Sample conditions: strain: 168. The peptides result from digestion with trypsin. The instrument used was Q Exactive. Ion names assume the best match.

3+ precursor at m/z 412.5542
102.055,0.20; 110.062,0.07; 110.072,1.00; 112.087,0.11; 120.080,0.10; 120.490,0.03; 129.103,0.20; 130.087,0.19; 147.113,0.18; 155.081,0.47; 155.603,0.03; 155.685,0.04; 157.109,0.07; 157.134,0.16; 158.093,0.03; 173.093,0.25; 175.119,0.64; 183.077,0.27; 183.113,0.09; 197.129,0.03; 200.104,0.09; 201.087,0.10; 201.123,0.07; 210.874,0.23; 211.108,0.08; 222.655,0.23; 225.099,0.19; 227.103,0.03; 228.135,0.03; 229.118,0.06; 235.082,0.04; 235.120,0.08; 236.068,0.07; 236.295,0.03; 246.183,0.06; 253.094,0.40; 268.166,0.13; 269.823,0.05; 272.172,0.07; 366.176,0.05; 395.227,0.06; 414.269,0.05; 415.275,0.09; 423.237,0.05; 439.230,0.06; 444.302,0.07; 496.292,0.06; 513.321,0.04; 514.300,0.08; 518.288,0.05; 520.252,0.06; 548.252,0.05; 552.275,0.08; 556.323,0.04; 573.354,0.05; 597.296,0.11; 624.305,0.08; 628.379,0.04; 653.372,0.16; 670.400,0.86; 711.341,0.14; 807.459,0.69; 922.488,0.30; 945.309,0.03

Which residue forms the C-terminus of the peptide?
R, that is, arginine.

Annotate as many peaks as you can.
175.119 (y1 +R) | 444.302 (y3 +IR) | 222.655 (y3++) | 670.400 (y5 +PE) | 807.459 (y6 +H) | 922.488 (y7 +D) | 518.288 (y8++ +I) | 201.087 (b2 +EA) | 157.109 (y1-H2O) | 158.093 (y1-NH3) | 556.323 (y4-NH3) | 653.372 (y5-NH3) | 395.227 (y6-H2O++) | 183.077 (b2-H2O) | 548.252 (b5-H2O) | 102.055 (a1) | 173.093 (a2) | 201.123 (internal ID-CO) | 225.099 (internal DH-CO) | 227.103 (internal PE) | 229.118 (internal ID) | 235.120 (internal HP) | 253.094 (internal DH) | 366.176 (internal IDH) | 496.292 (internal PEIR) | 110.072 (imm(H)) | 112.087 (imm(R-NH3))

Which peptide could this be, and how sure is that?
#1 EAIDHPEIRR (99%)

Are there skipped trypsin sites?
1 in total, after R9.